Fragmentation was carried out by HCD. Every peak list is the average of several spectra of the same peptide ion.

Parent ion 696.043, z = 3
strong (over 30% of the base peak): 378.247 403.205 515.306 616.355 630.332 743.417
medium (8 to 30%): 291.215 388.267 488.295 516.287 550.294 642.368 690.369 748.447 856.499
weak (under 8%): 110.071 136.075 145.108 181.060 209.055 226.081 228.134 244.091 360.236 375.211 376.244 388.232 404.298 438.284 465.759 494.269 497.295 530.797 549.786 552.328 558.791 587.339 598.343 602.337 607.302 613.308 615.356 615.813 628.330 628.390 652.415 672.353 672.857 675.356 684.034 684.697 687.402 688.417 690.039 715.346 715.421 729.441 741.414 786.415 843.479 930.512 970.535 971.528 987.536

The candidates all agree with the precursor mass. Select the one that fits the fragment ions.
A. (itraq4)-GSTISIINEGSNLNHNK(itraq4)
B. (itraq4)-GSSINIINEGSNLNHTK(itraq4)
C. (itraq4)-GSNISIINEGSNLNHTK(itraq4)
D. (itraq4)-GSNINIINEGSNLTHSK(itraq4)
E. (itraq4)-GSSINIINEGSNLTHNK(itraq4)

D, which is (itraq4)-GSNINIINEGSNLTHSK(itraq4). In terms of matched b and y ions, the counts are 3 for A, 1 for B, 3 for C, 19 for D and 1 for E.

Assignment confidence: 99%
Ions assigned:
b5+	630.332
b6+	743.417
y2+	378.247
y3+	515.306
y4+	616.355
b3+	403.205
b4+	516.287
y1+	291.215
b7+	856.499
a4+	488.295
precursor-NH3+++	690.369
y8+	987.536
y10++	615.813
y5+	729.441
cleaved tag	145.108
a6+	715.421
y8++	494.269
precursor-H2O+++	690.039
y3-H2O+	497.295
y6+	843.479
y9-H2O++	549.786
y11++ isotope	672.857
imm H	110.071
y11++	672.353
b5-NH3+	613.308
a5+	602.337
y9++	558.791
y4-H2O+	598.343
y7+	930.512
a3+	375.211
y7++	465.759
internal NI	228.134
y10-NH3++	607.302
y2-H2O+	360.236
b8+	970.535
internal NE-H2O	226.081
internal NE	244.091